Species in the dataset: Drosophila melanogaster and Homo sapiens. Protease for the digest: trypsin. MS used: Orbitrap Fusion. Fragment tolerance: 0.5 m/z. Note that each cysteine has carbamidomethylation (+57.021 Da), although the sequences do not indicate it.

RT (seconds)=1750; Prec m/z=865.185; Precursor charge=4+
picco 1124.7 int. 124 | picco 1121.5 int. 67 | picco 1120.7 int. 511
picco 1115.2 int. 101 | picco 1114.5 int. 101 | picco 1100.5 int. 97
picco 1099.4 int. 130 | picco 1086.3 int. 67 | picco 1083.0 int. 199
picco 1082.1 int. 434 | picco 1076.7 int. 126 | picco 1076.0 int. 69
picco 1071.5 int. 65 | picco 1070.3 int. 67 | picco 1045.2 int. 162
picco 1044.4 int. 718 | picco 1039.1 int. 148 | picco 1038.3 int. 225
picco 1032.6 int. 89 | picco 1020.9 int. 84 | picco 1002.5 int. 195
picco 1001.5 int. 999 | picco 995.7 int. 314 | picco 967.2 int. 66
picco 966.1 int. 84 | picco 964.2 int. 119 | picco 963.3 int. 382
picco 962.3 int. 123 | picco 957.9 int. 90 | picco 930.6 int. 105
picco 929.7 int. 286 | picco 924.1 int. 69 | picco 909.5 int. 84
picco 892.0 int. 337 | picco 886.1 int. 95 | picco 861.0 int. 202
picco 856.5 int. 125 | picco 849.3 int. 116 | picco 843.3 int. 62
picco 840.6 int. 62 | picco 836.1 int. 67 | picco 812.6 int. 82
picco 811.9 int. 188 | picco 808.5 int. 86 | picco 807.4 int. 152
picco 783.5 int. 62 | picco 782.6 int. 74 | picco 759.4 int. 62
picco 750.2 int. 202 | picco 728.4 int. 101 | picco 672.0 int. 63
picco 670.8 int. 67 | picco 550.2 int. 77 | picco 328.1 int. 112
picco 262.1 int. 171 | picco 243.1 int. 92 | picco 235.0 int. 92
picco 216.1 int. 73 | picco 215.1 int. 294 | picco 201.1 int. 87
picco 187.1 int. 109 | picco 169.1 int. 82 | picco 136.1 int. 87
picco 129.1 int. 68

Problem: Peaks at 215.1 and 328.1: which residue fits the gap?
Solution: Difference 113.0, in line with leucine or isoleucine (L/I) (residue mass 113.1).

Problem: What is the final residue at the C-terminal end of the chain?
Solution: R (arginine).

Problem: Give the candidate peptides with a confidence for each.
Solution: VDLENTIQSLREELSFKDQIHSQEINESR
How sure: 0.99
Other candidates: none

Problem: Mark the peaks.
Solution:
- y25 3+, 1001.5
- y26 3+, 1044.4
- y28 3+, 1120.7
- y27 3+, 1082.1
- y24 3+, 963.3
- y22 3+, 892.0
- b2, 215.1
- y23 3+ or b16-NH3 2+, 929.7
- parent-H2O 4+, 861.0
- b14-H2O 2+, 811.9
- y2, 262.1
- y9, 1099.4
- y8, 962.3
- y21 3+, 849.3
- b3, 328.1
- a2, 187.1
- y12 2+, 728.4
- y9 iso1, 1100.5
- y15 2+, 909.5
- y16 2+, 966.1
- y9 2+, 550.2
- y19 3+, 782.6
- y11 2+, 670.8

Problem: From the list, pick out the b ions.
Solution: b2 and b3.

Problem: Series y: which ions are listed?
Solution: y2, y8, y9, y11, y12, y15, y16, y19, y21, y22, y24, y25, y26, y27 and y28.